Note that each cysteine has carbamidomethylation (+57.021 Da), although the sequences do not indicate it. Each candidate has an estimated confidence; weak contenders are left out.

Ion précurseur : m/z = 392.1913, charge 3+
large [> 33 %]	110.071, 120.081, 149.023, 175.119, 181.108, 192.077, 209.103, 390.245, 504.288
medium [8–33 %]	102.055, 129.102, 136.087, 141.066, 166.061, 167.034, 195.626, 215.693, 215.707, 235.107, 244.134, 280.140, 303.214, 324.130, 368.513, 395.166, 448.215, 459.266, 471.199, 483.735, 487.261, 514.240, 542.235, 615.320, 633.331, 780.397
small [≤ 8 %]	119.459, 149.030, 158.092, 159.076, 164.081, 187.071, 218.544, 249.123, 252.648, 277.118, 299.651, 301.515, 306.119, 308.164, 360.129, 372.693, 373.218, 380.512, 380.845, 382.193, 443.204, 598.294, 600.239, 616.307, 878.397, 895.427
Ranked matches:
* AHADFENSKR | 99%
Mods: none
Matched intensity: 70%
Bonds covered: 9 of 9
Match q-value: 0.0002
Order taken from the database: none
Fragment ions: b2 = 209.10 | immonium F = 120.08 | y4 = 504.29 | y3 = 390.25 | immonium H = 110.07 | y1 = 175.12 | a2 = 181.11 | b4 = 395.17 | y5 = 633.33 | y9+++ = 368.51 | b5 = 542.24 | y4-NH3 = 487.26 | immonium E = 102.06 | y6 = 780.40 | int(HADF) = 471.20 | y8++ = 483.74 | int(HAD) = 324.13 | y2 = 303.21 | y7++ = 448.22 | b3 = 280.14 | y3++ = 195.63 | a5 = 514.24 | y5-H2O = 615.32 | y4-NH3++ = 244.13 | y5-NH3 = 616.31 | y4++ = 252.65 | y5-H2O++ = 308.16 | y7 = 895.43 | int(FE) = 277.12 | int(AD) = 187.07 | y3-NH3 = 373.22 | int(FE-CO) = 249.12 | y1-NH3 = 158.09 | y7-NH3 = 878.40 | int(AD-CO) = 159.08 | y6-NH3++ = 382.19

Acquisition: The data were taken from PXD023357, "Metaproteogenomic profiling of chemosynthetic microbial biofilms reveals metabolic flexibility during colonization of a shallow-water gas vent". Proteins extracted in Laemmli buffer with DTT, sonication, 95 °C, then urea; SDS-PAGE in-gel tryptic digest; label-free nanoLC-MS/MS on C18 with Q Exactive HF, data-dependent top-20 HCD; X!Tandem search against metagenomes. The proteins were cleaved with trypsin.